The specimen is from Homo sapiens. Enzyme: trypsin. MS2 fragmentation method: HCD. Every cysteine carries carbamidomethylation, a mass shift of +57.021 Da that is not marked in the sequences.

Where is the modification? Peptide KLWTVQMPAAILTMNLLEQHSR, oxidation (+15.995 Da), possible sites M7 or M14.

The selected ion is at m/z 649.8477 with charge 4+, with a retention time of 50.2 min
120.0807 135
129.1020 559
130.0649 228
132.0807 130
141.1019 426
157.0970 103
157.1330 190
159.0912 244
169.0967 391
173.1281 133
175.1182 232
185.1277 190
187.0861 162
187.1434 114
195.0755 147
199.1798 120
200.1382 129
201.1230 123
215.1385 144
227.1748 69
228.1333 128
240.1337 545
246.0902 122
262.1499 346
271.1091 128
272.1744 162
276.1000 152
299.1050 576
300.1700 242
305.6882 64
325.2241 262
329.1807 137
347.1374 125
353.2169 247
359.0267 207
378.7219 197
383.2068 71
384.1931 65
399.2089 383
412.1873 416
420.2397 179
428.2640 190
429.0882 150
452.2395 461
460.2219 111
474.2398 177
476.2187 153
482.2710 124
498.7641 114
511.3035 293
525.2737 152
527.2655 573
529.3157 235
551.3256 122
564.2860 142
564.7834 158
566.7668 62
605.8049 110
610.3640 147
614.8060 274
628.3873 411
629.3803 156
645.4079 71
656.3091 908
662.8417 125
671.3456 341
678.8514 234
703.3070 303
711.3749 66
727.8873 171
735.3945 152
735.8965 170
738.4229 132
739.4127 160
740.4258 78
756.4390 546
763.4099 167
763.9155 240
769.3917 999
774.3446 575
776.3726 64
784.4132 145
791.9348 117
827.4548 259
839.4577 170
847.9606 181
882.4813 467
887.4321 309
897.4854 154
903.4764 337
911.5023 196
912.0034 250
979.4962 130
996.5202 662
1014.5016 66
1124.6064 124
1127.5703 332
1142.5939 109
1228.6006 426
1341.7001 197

It is M7, and not M14, that fits b7++ at 452.2395, y11++ at 671.3456 and y10+ at 1228.6006. The modified site is M7, giving KLWTVQM[Oxidation]PAAILTMNLLEQHSR.

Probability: 99%
Fragment assignments: y1+ (175.1182); y2+ (262.1499); y3+ (399.2089); y4+ (527.2655); y5+ (656.3091); y6+ (769.3917); y7+ (882.4813); y8+ (996.5202); y8++ (498.7641); y9+ (1127.5703); y9++ (564.2860); y10+ (1228.6006); y10++ (614.8060); y11+ (1341.7001); y11++ (671.3456); y12++ (727.8873); y13++ (763.4099); b3+ (428.2640); b4+ (529.3157); b5+ (628.3873); b6+ (756.4390); b6++ (378.7219); b7+ (903.4764); b7++ (452.2395); b10+ (1142.5939); y8-NH3+ (979.4962); y10-H2O++ (605.8049); y11-NH3++ (662.8417); b4-H2O+ (511.3035); b5-H2O+ (610.3640); b5-H2O++ (305.6882); b6-H2O+ (738.4229); b6-NH3+ (739.4127); b14-H2O++ (791.9348); int(PA-CO) (141.1019); int(AI-CO) (157.1330); int(PA) (169.0967); int(TV-CO) (173.1281); int(AI) (185.1277); int(LT-CO) (187.1434); int(IL-CO) (199.1798); int(VQ-CO) (200.1382); int(TV) (201.1230); int(LT) (215.1385); int(IL) (227.1748); int(VQ) (228.1333); int(PAA) (240.1337); int(MN) (246.0902); int(LW-CO) (272.1744); int(QM[Oxidation]) (276.1000); int(LW) (300.1700); int(TVQ) (329.1807); int(TMN) (347.1374); int(PAAI) (353.2169); int(LTMN) (460.2219); int(TVQM[Oxidation]) (476.2187); imm(W) (159.0912); y9++ M+1 (564.7834); y13++ M+1 (763.9155)